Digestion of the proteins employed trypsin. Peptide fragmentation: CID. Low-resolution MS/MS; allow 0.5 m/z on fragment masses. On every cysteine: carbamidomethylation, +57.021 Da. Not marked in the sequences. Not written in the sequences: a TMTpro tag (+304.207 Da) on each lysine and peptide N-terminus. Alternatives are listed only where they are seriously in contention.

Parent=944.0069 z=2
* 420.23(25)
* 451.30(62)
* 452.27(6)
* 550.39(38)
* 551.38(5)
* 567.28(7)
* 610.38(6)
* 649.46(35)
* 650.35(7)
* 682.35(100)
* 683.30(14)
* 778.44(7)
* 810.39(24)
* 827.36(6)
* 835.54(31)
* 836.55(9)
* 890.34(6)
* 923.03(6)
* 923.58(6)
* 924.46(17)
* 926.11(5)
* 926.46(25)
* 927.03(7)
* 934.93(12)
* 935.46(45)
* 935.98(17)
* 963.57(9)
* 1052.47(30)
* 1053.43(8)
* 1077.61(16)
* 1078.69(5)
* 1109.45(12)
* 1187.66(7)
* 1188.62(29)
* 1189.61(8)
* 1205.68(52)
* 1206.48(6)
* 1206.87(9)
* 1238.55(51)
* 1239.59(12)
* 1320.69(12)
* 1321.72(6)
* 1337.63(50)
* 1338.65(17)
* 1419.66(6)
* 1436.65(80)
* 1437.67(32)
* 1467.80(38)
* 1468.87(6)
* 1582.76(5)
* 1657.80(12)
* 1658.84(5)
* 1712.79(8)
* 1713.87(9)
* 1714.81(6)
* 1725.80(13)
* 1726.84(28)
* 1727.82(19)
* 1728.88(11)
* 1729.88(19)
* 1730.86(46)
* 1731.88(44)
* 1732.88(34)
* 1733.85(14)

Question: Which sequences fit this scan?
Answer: DFDQNQGEVVK [99%]

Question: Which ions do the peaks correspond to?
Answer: y1 = 451.30, y2 = 550.39, y3 = 649.46, y4 = 778.44, y5 = 835.54, y6 = 963.57, y7 = 1077.61, y8 = 1205.68, y9 = 1320.69, y10 = 1467.80, b1 = 420.23, b2 = 567.28, b3 = 682.35, b4 = 810.39, b5 = 924.46, b6 = 1052.47, b7 = 1109.45, b8 = 1238.55, b9 = 1337.63, b10 = 1436.65, y8-H2O = 1187.66, y8-NH3 = 1188.62, b10-NH3 = 1419.66, prec-H2O²⁺ = 935.46, prec-NH3²⁺ = 935.98, y1 M+1 = 452.27, y2 M+1 = 551.38, y3 M+1 = 650.35, b3 M+1 = 683.30, y5 M+1 = 836.55, b6 M+1 = 1053.43, y7 M+1 = 1078.69, y8-NH3 M+1 = 1189.61, b8 M+1 = 1239.59, y9 M+1 = 1321.72, b9 M+1 = 1338.65, b10 M+1 = 1437.67, y10 M+1 = 1468.87

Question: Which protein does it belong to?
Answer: Tyrosine-protein kinase Lck (LCK, P06239), residues 169 to 179.

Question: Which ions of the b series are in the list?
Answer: b1, b2, b3, b4, b5, b6, b7, b8, b9 and b10.

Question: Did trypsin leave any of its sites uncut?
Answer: No missed cleavages.